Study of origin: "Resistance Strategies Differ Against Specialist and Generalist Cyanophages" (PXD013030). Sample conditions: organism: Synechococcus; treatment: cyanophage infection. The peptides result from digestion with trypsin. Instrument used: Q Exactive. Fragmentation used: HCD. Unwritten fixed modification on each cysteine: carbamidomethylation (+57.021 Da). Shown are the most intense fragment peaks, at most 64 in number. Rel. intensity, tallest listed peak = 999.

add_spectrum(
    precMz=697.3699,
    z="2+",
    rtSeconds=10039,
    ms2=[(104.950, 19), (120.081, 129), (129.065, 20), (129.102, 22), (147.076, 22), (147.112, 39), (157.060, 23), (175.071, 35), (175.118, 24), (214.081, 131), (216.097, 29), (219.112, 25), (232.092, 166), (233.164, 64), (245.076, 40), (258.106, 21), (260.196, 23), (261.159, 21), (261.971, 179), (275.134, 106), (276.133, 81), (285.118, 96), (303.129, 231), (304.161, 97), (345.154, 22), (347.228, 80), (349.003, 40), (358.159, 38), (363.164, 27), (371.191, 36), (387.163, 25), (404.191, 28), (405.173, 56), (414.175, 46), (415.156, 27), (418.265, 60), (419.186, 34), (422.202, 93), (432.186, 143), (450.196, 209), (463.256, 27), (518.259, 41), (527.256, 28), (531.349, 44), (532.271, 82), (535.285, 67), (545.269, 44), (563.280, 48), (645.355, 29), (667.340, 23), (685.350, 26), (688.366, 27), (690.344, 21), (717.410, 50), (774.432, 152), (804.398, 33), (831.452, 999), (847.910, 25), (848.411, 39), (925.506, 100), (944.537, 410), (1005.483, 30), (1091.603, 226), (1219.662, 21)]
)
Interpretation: SSGAFIGGGELASLK
Match confidence: 99%
Could also be: none in contention
Mods: none
Molecular formula: C61H100N16O21
Monoisotopic mass: 1392.7249 Da
Intensity explained: 77%
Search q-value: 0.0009
Stretches of unproven order: G9-E10
Peak assignments: imm(F) (120.081); int(GA) (129.065); y1-H2O (129.102); a2 (147.076); y1 (147.112); b2-H2O (157.060); b2 (175.071); b3-H2O (214.081); int(SGA) (216.097); int(AF) (219.112); b3 (232.092); int(FI-CO) (233.164); y2 (260.196); int(FI) (261.159); a4 (275.134); int(GAF) (276.133); b4-H2O (285.118); b4 (303.129); y3 (347.228); int(SGAF) (363.164); int(GELA) (371.191); y4 (418.265); a5 (422.202); b5-H2O (432.186); b5 (450.196); y5 (531.349); a6 (535.285); b6-H2O (545.269); b6 (563.280); prec-H2O++ (688.366); y7 (717.410); y8 (774.432); y9 (831.452); y10 (944.537); y11 (1091.603); y13 (1219.662)